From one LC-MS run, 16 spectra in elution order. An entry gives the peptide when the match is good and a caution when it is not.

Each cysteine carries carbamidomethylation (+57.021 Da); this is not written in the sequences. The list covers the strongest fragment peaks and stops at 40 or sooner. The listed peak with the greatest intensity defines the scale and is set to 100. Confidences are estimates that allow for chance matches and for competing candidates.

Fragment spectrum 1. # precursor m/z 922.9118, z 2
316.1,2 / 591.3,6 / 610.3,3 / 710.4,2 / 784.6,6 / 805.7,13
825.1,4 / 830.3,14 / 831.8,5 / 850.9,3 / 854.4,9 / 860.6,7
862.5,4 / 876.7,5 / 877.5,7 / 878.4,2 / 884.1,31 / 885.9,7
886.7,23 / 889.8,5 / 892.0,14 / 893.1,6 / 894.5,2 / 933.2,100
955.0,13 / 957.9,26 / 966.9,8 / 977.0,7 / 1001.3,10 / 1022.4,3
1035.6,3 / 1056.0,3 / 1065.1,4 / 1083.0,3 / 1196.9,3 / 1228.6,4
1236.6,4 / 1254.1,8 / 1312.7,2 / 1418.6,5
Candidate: no confident match

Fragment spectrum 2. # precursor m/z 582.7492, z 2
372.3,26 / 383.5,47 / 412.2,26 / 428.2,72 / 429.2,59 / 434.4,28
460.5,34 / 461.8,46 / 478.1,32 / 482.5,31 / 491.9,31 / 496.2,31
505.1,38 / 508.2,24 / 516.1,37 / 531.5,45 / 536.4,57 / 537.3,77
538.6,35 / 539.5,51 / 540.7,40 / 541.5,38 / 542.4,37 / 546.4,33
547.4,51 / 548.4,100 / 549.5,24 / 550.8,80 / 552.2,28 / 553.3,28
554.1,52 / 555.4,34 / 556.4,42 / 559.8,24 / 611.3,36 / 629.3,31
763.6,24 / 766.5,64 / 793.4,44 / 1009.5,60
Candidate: no peptide assigned

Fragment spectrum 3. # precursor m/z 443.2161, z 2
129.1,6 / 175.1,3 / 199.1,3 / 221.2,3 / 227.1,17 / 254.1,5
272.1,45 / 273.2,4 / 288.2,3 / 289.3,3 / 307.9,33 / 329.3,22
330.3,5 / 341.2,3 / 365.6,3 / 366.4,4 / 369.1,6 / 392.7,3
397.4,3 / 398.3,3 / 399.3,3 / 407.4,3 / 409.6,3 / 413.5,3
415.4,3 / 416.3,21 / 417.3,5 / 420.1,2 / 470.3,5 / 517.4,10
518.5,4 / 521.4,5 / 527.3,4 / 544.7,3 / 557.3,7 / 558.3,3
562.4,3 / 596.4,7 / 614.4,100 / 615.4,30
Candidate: unidentified

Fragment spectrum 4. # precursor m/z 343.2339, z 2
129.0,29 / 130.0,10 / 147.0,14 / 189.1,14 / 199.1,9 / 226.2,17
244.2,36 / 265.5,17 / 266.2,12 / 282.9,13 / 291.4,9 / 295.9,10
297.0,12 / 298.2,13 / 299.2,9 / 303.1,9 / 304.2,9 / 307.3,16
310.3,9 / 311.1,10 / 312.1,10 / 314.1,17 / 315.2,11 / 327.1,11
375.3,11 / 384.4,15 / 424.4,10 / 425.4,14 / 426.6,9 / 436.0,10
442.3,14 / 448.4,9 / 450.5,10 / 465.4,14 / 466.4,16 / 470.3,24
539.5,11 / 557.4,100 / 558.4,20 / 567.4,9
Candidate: unknown

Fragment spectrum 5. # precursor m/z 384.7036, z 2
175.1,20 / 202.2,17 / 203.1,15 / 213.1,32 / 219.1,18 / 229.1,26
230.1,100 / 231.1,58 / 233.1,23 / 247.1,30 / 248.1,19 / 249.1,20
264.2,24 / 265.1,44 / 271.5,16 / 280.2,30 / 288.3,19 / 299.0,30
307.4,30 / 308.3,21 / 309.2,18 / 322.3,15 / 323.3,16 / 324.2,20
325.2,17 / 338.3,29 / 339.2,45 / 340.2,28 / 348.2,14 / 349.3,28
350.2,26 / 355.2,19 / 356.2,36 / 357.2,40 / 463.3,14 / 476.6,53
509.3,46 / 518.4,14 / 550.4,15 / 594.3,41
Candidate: unassigned

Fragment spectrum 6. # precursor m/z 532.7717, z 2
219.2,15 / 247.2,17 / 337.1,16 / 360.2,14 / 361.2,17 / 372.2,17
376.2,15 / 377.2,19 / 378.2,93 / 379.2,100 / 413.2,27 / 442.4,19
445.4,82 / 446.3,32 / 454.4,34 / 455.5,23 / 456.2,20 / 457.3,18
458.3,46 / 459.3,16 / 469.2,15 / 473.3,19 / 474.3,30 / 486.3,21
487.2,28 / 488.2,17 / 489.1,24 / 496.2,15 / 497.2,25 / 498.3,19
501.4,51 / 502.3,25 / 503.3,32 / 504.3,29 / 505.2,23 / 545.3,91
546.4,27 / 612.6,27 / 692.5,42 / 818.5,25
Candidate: no reliable match

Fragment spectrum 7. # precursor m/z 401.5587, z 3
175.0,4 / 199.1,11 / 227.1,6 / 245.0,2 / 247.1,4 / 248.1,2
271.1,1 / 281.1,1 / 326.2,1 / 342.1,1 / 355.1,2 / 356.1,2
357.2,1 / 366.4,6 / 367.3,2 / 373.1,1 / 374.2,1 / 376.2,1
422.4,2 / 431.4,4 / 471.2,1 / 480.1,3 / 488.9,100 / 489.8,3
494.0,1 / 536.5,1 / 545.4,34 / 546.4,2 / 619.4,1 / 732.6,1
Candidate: LLDELNETKK, probability 0.50; alternatively LLDEINETKK, probability 0.50
Ions assigned (first sequence): 199.1 a2; 227.1 b2; 431.4 y7^2; 488.9 y8^2; 545.4 y9^2

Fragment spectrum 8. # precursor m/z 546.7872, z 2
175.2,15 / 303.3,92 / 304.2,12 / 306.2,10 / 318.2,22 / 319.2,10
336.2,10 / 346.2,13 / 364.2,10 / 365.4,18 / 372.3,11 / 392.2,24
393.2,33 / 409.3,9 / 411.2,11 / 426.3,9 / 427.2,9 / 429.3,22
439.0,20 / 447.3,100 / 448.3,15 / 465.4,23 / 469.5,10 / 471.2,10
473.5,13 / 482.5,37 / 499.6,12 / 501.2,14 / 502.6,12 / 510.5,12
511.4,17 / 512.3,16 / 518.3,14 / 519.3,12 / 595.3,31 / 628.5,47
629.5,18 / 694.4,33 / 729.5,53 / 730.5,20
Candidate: (+42.01)-SSFTVPEKR, probability 0.85; alternatively another sequence or form, probability 0.15
Molecular formula: C48H77N13O16
Calculated monoisotopic mass: 1091.5611 Da
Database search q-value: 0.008
Source protein: 14-3-3 protein (TCDM_00612, V5C116)
Ions assigned: 175.2 y1; 303.3 y2; 336.2 a3; 346.2 b3-H2O; 364.2 b3; 365.4 y6^2; 439.0 y7^2; 447.3 b4-H2O; 448.3 b4-H2O iso1; 465.4 b4; 482.5 y8^2; 511.4 y4-H2O; 628.5 y5; 629.5 y5 iso1; 729.5 y6; 730.5 y6 iso1

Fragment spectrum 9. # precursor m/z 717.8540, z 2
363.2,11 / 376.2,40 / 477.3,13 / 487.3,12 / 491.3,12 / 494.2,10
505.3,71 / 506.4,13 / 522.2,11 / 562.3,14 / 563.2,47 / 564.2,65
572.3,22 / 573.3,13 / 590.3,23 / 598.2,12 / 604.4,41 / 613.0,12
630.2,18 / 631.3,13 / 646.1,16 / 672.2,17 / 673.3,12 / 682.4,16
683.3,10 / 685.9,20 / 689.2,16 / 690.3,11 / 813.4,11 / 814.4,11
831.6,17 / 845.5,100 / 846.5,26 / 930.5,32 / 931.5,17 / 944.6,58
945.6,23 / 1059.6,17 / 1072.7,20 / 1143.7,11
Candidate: no reliable match

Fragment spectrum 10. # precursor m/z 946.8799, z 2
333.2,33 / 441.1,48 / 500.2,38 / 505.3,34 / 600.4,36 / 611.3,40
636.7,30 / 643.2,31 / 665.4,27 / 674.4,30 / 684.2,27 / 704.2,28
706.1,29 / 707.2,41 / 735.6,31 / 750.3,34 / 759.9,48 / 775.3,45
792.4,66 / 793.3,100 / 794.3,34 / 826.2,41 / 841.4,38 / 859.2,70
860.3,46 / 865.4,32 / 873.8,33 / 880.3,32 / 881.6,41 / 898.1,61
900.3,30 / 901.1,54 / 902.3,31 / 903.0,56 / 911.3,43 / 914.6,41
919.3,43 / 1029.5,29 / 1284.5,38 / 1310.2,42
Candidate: unidentified

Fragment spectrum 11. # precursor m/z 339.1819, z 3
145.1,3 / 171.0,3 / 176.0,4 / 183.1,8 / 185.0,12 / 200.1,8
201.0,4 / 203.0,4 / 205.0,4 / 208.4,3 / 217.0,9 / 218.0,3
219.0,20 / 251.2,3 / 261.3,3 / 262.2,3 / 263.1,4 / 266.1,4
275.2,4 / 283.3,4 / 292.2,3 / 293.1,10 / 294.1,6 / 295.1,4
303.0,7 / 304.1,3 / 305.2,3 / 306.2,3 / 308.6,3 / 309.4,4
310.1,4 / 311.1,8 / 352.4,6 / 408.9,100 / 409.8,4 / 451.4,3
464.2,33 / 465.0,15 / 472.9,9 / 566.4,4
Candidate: no peptide assigned

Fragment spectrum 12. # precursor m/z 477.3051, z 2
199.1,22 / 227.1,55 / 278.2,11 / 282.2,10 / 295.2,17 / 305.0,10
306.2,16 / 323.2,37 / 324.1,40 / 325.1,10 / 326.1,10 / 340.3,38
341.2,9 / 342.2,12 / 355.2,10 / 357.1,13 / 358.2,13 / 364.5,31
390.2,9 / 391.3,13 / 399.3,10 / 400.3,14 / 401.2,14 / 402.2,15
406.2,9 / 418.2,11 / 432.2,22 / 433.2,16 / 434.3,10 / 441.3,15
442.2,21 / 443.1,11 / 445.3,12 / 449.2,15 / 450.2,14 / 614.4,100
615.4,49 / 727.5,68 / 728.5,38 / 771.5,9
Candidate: not identified

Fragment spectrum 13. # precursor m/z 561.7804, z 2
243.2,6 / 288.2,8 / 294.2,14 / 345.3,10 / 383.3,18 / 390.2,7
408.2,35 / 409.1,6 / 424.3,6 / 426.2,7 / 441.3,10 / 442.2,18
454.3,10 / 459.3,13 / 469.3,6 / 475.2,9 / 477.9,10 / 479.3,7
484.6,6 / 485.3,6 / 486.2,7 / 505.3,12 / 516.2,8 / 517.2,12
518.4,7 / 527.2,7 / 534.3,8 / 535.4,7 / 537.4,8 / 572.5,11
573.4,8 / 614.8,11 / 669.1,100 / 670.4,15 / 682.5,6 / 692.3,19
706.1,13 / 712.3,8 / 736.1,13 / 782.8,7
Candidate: unassigned

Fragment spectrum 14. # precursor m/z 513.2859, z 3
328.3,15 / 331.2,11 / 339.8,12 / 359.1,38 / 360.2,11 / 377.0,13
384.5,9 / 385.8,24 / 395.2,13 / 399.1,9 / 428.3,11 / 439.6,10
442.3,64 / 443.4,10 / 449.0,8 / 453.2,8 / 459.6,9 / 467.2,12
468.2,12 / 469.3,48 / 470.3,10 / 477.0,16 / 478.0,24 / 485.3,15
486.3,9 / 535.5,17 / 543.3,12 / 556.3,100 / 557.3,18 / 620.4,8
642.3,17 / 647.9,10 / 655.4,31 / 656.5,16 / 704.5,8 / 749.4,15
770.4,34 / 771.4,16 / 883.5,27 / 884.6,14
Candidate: no peptide assigned

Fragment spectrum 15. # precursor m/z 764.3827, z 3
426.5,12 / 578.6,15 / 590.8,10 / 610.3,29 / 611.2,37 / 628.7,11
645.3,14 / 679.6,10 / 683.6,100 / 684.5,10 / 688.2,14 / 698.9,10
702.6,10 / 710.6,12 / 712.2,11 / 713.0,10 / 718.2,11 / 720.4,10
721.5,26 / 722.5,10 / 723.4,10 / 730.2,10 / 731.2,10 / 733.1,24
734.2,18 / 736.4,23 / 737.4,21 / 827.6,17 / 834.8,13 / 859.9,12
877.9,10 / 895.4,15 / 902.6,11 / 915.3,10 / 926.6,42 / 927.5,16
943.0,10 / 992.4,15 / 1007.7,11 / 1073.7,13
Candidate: unknown

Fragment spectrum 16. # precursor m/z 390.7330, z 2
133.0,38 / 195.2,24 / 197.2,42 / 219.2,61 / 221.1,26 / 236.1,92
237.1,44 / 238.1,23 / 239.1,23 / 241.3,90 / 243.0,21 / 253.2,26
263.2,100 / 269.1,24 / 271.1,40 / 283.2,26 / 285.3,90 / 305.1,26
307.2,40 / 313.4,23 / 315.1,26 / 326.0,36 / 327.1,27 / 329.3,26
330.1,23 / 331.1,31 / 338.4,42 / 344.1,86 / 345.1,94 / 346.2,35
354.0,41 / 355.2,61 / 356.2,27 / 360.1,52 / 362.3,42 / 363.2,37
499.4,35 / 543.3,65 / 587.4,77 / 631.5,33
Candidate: unassigned

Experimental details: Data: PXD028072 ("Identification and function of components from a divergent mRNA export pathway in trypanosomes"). The sample was obtained from Trypanosoma cruzi Dm28c. The protease used was trypsin. Instrument: LTQ Orbitrap XL ETD. Expect fragment mass errors of up to 0.5 m/z.